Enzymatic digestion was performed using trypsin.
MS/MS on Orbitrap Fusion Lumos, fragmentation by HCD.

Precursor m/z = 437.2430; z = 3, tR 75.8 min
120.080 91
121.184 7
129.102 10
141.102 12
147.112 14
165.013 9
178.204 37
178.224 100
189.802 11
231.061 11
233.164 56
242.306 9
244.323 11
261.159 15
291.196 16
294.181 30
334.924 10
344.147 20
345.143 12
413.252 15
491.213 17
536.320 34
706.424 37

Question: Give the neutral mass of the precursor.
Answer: Taking the proton mass 1.00728 off the m/z and then multiplying by 3 gives 1308.707 Da.

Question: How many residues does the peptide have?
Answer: Residues: 10.

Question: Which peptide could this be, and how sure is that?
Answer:
* FLDDLGLK[GG]FK	secure, 99%

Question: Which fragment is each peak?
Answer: F immonium at 120.080; y1-H2O at 129.102; y1 at 147.112; internal-DD at 231.061; a2 at 233.164; b2 at 261.159; y2 at 294.181; internal-LDD at 344.147; internal-GLK[GG] at 413.252; b4 at 491.213; y3 at 536.320; y5 at 706.424

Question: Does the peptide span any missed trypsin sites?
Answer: No missed cleavages.